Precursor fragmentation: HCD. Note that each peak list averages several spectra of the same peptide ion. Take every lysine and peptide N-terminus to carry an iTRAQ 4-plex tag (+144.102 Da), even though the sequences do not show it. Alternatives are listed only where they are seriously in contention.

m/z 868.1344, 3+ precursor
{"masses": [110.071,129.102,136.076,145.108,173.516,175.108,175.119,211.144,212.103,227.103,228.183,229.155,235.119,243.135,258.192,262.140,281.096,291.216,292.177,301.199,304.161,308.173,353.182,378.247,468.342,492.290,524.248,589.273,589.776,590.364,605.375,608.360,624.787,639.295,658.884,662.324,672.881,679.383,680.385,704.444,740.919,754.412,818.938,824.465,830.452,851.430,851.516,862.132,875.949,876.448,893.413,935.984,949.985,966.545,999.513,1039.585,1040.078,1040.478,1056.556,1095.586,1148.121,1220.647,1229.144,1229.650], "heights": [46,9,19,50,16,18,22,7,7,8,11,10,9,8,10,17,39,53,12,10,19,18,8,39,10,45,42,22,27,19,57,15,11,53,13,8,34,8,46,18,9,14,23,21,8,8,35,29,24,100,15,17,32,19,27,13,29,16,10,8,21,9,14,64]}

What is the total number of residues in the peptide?
It has 16 residues.

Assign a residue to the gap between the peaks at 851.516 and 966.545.
Peak-to-peak difference 115.029; matches aspartate (D), residue mass 115.027.

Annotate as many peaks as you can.
136.076 (immonium Y), 145.108 (cleaved tag), 291.216 (y1), 308.173 (b1), 378.247 (y2), 492.290 (y3), 524.248 (b3), 605.375 (y4), 608.360 (b6++), 672.881 (b7++), 704.444 (y5), 754.412 (b8++), 818.938 (b9++), 830.452 (y11++), 851.516 (y6), 862.132 (precursor-H2O+++), 876.448 (b10++), 949.985 (b11++), 966.545 (y7), 999.513 (b12++), 1040.078 (y13++), 1095.586 (y8), 1148.121 (y15++)

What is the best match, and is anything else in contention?
YTDFKKEYEDFVLNSK
Confidence: 0.99

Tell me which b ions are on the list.
b1, b3, b6, b7, b8, b9, b10, b11 and b12.